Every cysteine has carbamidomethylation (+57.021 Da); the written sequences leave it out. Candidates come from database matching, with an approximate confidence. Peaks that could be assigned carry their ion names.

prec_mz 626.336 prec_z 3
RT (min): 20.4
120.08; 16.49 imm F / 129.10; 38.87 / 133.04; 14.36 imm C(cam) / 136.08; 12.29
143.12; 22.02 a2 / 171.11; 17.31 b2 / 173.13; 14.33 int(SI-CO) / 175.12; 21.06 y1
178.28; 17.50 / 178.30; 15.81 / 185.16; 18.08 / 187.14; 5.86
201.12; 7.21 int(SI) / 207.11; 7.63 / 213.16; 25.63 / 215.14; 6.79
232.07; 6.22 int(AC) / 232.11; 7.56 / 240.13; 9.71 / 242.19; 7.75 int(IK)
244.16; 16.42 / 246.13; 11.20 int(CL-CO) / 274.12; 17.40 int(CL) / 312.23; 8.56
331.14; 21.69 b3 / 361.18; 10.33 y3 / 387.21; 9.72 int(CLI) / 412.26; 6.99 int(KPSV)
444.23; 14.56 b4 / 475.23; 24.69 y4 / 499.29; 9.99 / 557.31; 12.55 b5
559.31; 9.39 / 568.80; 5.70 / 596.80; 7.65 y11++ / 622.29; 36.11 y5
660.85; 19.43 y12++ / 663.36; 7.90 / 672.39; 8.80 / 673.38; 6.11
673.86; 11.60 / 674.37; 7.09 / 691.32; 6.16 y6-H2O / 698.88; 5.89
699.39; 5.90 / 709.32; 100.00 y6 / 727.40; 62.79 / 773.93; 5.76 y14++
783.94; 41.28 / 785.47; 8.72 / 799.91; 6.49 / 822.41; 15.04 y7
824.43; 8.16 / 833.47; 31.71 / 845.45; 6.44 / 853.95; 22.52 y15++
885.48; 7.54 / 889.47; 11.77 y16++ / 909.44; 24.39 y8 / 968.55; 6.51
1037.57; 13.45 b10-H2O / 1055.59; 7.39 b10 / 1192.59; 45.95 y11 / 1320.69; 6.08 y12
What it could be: {"VACLIKPSVSISFNGER": 0.99}
PTMs: only the fixed ones | Chemical formula: C82H137N23O25S | Calculated monoisotopic mass: 1875.9877 Da | Intensity explained: 56% | Backbone bonds with an ion: 13 of 16 | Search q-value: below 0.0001 | Neutral mass: 1875.986 Da | Residues whose order the peaks leave open: P7-V9, G15-E16

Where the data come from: This one is from Mus musculus. The study asks how the NMD endonuclease SMG6 acts in male germ cells and whether it links to the chromatoid body and the piRNA pathway. Testis lysates from adult mice were immunoprecipitated with anti-SMG6, anti-SMG7 or rabbit IgG control, and the bound proteins were identified by mass spectrometry. Recorded for this sample: material: chromatoid body from testis; genotype: control (Smg6 floxed, Ngn3-Cre negative); extract: DDX4 immunoprecipitation (chromatoid body isolation). The enzyme used for digestion was trypsin. Acquired on LTQ Orbitrap Elite with HCD.